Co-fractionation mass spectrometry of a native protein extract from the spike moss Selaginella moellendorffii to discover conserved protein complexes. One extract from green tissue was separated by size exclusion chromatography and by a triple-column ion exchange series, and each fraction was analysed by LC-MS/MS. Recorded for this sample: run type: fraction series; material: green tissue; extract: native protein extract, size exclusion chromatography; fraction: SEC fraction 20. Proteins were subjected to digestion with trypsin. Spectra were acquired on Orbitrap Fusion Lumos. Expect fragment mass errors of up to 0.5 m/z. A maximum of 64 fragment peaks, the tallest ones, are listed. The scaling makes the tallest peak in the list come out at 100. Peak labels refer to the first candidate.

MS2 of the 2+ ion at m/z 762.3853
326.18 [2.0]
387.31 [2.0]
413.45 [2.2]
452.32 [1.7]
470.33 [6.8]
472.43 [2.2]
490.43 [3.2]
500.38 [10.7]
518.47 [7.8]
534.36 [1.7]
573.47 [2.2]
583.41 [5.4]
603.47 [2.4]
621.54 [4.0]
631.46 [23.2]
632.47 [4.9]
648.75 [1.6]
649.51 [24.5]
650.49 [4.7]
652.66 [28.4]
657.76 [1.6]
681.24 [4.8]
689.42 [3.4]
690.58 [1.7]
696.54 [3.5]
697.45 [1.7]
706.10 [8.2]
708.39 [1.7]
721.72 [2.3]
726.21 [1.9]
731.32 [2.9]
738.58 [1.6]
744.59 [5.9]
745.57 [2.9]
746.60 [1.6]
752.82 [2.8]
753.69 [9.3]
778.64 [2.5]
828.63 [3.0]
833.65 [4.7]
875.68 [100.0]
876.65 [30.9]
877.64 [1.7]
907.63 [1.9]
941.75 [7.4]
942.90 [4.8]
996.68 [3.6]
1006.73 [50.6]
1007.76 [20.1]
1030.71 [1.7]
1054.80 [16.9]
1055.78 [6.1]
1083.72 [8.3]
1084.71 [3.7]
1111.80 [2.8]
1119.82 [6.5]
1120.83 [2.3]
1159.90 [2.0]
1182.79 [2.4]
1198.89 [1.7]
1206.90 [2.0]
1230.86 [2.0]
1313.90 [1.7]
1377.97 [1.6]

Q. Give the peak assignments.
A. y7 at 721.72, y8 +G at 778.64, y9 +P at 875.68, y10 +M at 1006.73, y11 +L at 1119.82, y13++ +PS at 652.66, y14++ +G at 681.24, b5 at 518.47, b6 +M at 649.51, b11 at 1030.71, b4-H2O at 387.31, b5-H2O at 500.38, b6-H2O at 631.46, a5 at 490.43, a6 at 621.54, prec-H2O++ at 753.69, b6 isotope at 650.49, y9 isotope at 876.65, y10 isotope at 1007.76, y11 isotope at 1120.83

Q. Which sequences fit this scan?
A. YGPSLMPGGAVEAFK - 0.99

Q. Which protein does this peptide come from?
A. 6-phosphogluconate dehydrogenase, decarboxylating (SELMODRAFT_168478, D8R545), residues 145 to 159.

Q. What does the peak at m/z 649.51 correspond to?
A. m/z 649.51 represents b6, namely the first 6 residues (YGPSLM), charge 1+.